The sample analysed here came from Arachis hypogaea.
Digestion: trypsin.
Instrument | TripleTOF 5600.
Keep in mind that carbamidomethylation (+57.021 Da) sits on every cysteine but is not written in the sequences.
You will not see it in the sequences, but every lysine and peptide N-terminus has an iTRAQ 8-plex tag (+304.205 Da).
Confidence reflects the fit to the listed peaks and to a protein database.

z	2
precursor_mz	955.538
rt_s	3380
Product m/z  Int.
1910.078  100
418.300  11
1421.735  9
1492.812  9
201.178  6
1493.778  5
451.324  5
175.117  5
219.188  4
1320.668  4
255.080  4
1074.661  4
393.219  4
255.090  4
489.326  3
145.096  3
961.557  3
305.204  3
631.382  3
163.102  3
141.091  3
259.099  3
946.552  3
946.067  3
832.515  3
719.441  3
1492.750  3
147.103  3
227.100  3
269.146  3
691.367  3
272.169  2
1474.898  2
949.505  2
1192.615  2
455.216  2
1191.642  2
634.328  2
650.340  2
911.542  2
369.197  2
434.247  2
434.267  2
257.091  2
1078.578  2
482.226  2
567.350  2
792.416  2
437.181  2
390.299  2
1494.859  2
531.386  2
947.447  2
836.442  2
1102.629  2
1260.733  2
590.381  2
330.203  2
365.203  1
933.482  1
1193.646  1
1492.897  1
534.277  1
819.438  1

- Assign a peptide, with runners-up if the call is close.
  #1 IATELELWQEAFR [0.99]

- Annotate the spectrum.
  [(175.117, "y1"), (390.299, "a1"), (393.219, "y3"), (418.300, "b1"), (489.326, "b2"), (590.381, "b3"), (650.340, "y5"), (719.441, "b4"), (832.515, "b5"), (949.505, "y7"), (961.557, "b6"), (1074.661, "b7"), (1191.642, "y9"), (1260.733, "b8"), (1320.668, "y10"), (1421.735, "y11"), (1492.750, "y12")]

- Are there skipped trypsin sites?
  Zero.